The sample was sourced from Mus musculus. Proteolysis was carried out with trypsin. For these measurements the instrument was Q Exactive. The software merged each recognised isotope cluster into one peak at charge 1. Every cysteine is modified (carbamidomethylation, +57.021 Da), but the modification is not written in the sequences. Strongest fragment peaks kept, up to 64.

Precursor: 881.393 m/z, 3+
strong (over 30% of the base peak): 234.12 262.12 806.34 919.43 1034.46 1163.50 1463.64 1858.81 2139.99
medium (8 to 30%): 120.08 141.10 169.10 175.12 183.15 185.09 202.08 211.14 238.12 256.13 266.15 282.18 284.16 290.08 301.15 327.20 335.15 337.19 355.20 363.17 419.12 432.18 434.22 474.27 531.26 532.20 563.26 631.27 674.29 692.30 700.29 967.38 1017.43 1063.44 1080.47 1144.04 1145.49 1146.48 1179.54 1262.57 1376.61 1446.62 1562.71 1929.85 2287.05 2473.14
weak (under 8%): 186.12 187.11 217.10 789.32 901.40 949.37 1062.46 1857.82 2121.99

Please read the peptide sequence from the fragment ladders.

Converting the precursor at m/z 881.393 (3+) to neutral mass gives 2641.157 Da.

y ions, from the C-terminus, starting at water plus a proton (19.018):
y1 175.12: +156.10 = R
y2 335.15: +160.03 = C(+57.02)
y3 434.22: +99.07 = V
y4 563.26: +129.04 = E
y5 692.30: +129.04 = E
y6 806.34: +114.04 = N
y7 919.43: +113.09 = L/I
y8 1034.46: +115.03 = D
y9 1163.50: +129.04 = E
y10 1262.57: +99.07 = V
y11 1376.61: +114.04 = N
y12 1463.64: +87.03 = S
y13 1562.71: +99.07 = V
MH+ - last y ion: 1079.45 = an unresolved gap

b ions read from the N-terminal end; the starting point is a proton (1.007):
b2 262.12: +261.11 = a gap, perhaps F + N
b3 363.17: +101.05 = T
b ion 967.38: +604.21 = an unresolved gap
b ion 1080.47: +113.09 = L/I
b ion 1179.54: +99.07 = V

So far the sequence reads [gap 261.11]T[gap 604.21]LVSNVEDLNEEVCR, with masses in place of the unread parts. Mass does not tell L from I, so L stands for either.

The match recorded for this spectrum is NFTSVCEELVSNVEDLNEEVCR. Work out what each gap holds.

261.11: NF, 261.111 by calculation
604.21: SVC[Carbamidomethyl]EE, 604.216 by calculation
The peptide's calculated mass is 2641.164 Da.

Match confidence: very high
What each peak is: F immonium at 120.08; int SV-H2O at 169.10; y1 at 175.12; int SV at 187.11; int SN at 202.08; a2 at 234.12; b2 at 262.12; int CE at 290.08; int VSN at 301.15; y2 at 335.15; b3 at 363.17; int CEE at 419.12; b4-H2O at 432.18; y3 at 434.22; b5-H2O at 531.26; y4 at 563.26; y5-H2O at 674.29; y5 at 692.30; y6-NH3 at 789.32; y6 at 806.34; y7 at 919.43; b8-H2O at 949.37; b8 at 967.38; y8-NH3 at 1017.43; y8 at 1034.46; b9-H2O at 1062.46; b9-NH3 at 1063.44; b9 at 1080.47; y9-H2O at 1145.49; y9-NH3 at 1146.48; y9 at 1163.50; b10 at 1179.54; y10 at 1262.57; y11 at 1376.61; y12-NH3 at 1446.62; y12 at 1463.64; y13 at 1562.71